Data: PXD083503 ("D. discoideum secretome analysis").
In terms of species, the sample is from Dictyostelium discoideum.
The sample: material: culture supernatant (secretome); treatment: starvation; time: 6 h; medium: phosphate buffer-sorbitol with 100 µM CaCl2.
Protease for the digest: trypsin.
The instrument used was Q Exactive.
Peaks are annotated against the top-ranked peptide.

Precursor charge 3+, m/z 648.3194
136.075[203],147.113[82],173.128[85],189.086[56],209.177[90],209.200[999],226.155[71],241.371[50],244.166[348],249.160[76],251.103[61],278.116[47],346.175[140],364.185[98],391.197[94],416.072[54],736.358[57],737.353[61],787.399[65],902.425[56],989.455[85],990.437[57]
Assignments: y1 +K at 147.113 | y2 +P at 244.166 | y7 at 787.399 | y8 +D at 902.425 | y9 +S at 989.455 | b3 +ISY at 364.185 | y2-H2O at 226.155 | b3-H2O at 346.175 | b6-H2O at 736.358 | b6-NH3 at 737.353 | a2 at 173.128 | internal SY at 251.103 | internal YN at 278.116 | internal LYN at 391.197 | imm. Y at 136.075
What it could be:
#1 ISYLYNLSSDSNDQVPK: fairly confident
PTMs: none; Monoisotopic mass: 1941.9320 Da; Precursor error: +2.3 ppm; Bond coverage: 6 of 16; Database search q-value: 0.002; Protein: Counting factor-associated protein C (cfaC, Q86HB8); Residues: 118-134; Measured neutral mass: 1941.936 Da; Order not shown by the fragments: I1-Y3, L4-S8, S11-V15